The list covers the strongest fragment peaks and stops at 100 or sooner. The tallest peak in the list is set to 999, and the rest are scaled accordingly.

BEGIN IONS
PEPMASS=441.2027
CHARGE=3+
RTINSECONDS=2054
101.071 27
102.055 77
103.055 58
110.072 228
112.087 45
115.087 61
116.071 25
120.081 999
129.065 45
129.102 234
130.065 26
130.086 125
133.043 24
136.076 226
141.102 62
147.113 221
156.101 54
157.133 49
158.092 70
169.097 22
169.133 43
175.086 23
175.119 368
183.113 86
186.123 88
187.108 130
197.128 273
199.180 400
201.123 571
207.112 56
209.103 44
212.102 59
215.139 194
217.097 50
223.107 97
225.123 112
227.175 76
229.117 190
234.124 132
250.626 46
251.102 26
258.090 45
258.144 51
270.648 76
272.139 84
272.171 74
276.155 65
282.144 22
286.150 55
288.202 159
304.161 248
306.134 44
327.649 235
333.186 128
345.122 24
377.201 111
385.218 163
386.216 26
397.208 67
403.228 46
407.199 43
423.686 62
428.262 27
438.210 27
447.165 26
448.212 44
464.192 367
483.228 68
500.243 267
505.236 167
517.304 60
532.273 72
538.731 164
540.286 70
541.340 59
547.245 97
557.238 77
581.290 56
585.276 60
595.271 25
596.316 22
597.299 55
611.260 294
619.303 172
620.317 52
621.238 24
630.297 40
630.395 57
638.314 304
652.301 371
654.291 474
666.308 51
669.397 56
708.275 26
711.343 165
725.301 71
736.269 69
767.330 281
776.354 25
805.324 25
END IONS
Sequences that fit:
1. DIRDPNFC[+57.0215]ER (99%)
Modifications: carbamidomethylation on C8 | Elemental formula: C54H84N18O19S | Mass error: -1.4 ppm | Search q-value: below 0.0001 | Protein's organism: Homo sapiens | Neutral mass: 1320.586 Da
Fragment matches:
mz,ion
102.06,imm E
112.09,imm R-NH3
120.08,imm F
133.04,imm C(cam)
158.09,y1-NH3
175.12,y1
201.12,a2
229.12,b2
250.63,b4^2
286.15,y2-H2O
304.16,y2
306.13,y4^2
385.22,b3
447.17,y3-NH3
464.19,y3
483.23,internal RDPN
500.24,b4
538.73,y8-NH3^2
547.25,y8^2
595.27,y9-NH3^2
597.30,b5
611.26,y4
708.28,y5-NH3
711.34,b6
725.30,y5
805.32,y6-NH3

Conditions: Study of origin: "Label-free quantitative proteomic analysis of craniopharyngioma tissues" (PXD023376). The origin of the sample is Homo sapiens. Proteins were subjected to digestion with trypsin. Instrument = Q Exactive Plus; fragmentation = HCD.